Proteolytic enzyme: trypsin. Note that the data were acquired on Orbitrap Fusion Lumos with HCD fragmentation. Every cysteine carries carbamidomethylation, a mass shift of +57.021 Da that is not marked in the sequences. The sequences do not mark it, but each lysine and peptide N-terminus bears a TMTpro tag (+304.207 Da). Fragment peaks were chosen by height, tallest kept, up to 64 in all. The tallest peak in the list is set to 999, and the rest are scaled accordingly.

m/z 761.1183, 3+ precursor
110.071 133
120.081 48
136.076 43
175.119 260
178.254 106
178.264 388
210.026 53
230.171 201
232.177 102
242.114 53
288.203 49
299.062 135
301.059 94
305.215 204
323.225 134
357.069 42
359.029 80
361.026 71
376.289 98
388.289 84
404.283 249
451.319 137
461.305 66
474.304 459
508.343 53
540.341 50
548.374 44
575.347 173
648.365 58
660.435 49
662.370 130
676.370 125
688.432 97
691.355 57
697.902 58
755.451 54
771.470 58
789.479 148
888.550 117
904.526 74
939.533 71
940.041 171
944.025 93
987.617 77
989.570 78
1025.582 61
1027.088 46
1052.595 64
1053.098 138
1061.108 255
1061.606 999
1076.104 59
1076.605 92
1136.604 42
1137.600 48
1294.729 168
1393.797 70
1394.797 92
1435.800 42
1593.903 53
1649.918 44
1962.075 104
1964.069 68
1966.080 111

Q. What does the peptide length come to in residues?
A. Number of residues: 16.

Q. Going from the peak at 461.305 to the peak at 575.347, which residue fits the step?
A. The residue mass of asparagine (N) is 114.043, which matches the gap of 114.042.

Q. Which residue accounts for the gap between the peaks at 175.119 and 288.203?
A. Subtraction gives 113.084, which matches the residue mass of leucine or isoleucine (L/I) (113.084).

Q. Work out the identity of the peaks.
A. y1 175.119 | y2 288.203 | y4 474.304 | y9 1294.729 | y10 1393.797 | y12 1593.903 | y15++ 939.533 | b1 404.283 | b2 461.305 | b3 575.347 | b4 688.432 | b5 789.479 | b6 888.550 | b7 987.617 | b12++ 904.526 | b5-H2O 771.470 | a1 376.289 | a4 660.435 | whole tag 305.215 | y10 isotope 1394.797

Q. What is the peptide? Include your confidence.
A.
1. VGNLTVVGKESDSVLR - almost certain

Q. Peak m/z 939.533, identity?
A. m/z 939.533 represents y15++, namely the last 15 residues (GNLTVVGKESDSVLR), charge 2+.

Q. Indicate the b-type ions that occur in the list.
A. b1, b2, b3, b4, b5, b6, b7 and b12.